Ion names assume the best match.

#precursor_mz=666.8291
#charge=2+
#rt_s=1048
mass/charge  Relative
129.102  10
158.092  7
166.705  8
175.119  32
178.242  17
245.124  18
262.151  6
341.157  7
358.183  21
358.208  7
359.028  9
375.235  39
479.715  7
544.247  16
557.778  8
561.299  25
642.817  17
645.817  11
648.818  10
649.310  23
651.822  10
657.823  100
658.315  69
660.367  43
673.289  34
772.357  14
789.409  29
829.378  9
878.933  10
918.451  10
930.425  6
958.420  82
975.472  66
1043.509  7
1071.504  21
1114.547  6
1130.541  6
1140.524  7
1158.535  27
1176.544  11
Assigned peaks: 175.12 y1+, 262.15 y2+, 375.24 y3+, 561.30 y5+, 660.37 y6+, 789.41 y7+, 918.45 y8+, 975.47 y9+, 358.18 b4+, 544.25 b6+, 673.29 b7+, 772.36 b8+, 829.38 b9+, 958.42 b10+, 479.72 b10++, 1071.50 b11+, 1158.54 b12+, 158.09 y1-NH3+, 245.12 y2-NH3+, 358.21 y3-NH3+, 1114.55 y10-NH3+, 557.78 y10-NH3++, 341.16 b4-NH3+, 1140.52 b12-H2O+, 930.43 a10+, 1043.51 a11+, 1130.54 a12+, 657.82 p-H2O++, 658.32 p-NH3++
Leading candidate: GGSRGEEVGELSR
Probability: 0.99
Competing matches: n/a
Theoretical neutral mass: 1331.6430 Da | Error: +0.5 ppm | Explained intensity: 84% | Cleavages seen: 9 of 12 | Protein match: 2',3'-cyclic-nucleotide 3'-phosphodiesterase (CNP, P09543) | Location: 357-369 | Precursor neutral mass: 1331.644 Da

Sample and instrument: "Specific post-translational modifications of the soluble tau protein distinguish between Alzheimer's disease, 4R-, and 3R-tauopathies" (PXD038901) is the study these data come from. Source organism: Homo sapiens. Sarkosyl fractionation of cortex; soluble tau immunoprecipitated (HJ8.7), insoluble pellet urea-solubilised; trypsin digestion; nanoLC C18, Orbitrap Fusion Lumos, DDA HCD for PTMs and SureQuant PRM with AQUA peptides for isoforms. The sample: material: post mortem brain cortex. The protease used was trypsin. The spectra come from Orbitrap Fusion Lumos, and fragmentation was by HCD.